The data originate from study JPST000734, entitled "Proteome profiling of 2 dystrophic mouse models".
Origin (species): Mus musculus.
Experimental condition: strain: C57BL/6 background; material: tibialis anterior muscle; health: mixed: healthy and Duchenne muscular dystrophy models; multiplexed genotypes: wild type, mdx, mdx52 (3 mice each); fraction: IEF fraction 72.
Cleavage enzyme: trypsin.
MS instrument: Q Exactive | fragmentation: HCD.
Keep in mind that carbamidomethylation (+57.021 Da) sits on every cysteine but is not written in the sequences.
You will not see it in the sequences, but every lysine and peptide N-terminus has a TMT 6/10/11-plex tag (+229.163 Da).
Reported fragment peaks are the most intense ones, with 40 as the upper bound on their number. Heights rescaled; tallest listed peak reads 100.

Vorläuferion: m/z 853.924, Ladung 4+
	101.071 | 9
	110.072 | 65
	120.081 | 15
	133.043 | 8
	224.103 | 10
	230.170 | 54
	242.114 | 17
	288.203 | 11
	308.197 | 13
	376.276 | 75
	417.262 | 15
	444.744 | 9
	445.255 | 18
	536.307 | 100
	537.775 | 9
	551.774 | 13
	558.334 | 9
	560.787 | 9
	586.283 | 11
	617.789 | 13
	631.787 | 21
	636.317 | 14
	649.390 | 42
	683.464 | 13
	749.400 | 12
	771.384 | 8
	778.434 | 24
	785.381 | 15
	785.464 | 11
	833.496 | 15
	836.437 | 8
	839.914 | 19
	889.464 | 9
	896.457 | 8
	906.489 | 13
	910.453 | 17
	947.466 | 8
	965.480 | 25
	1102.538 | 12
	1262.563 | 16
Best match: ENYLSEHCPPLHIPGSMSEVQELCK, very strong
PTMs: only the fixed ones
Molecular formula: C142[13C]8H236N36[15N]2O46S3
Matched intensity: 79%
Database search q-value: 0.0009
Source protein: Troponin I, fast skeletal muscle (Tnni2, P13412)
Protein's organism: Mus musculus
Measured neutral mass: 3411.667 Da
Order not shown by the fragments: E1-Y3, P9-L11, H12-I13, P14-V20
What each peak is:
  101.07 immonium Q
  110.07 immonium H
  133.04 immonium C(cam)
  224.10 internal PGS-H2O
  230.17 intact tag
  242.11 internal PGS
  308.20 internal PPL
  376.28 y1
  444.74 y5-H2O²⁺
  445.26 internal PPLH
  536.31 y2
  551.77 b7²⁺
  631.79 b8²⁺
  636.32 b3
  649.39 y3
  749.40 b4
  778.43 y4
  785.38 b11²⁺
  836.44 b5
  889.46 y5-NH3
  906.49 y5
  910.45 b13²⁺
  947.47 b6-H2O
  965.48 b6
  1102.54 b7
  1262.56 b8